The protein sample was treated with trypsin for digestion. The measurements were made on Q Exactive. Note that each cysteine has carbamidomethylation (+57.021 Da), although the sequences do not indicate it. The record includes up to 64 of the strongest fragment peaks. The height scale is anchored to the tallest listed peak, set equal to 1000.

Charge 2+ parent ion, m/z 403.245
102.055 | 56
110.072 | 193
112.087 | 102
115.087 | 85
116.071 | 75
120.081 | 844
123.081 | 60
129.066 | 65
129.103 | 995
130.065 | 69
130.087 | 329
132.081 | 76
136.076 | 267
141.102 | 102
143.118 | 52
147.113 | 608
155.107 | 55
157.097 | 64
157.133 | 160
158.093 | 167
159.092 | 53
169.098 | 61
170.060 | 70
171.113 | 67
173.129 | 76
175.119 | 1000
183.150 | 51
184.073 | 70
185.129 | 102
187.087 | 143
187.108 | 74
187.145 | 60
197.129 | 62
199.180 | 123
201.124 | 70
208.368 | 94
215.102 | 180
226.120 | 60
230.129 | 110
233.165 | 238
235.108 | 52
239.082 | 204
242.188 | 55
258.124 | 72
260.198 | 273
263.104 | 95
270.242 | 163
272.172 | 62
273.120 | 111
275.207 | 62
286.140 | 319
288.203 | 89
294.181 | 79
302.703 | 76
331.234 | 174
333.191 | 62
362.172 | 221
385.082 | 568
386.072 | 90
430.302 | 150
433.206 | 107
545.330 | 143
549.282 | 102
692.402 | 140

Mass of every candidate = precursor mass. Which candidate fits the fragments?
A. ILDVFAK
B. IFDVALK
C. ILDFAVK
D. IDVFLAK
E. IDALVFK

Result: B, IFDVALK. Matched b and y fragment ions: 2 for A, 6 for B, 2 for C, 3 for D and 3 for E.

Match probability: 0.98
Assigned peaks:
120.081,Imm-F
129.103,y1-H2O
130.087,y1-NH3
147.113,y1
233.165,a2
242.188,y2-H2O
260.198,y2
286.140,internal-DVA
331.234,y3
362.172,internal-FDV
430.302,y4
433.206,internal-FDVA
545.330,y5
692.402,y6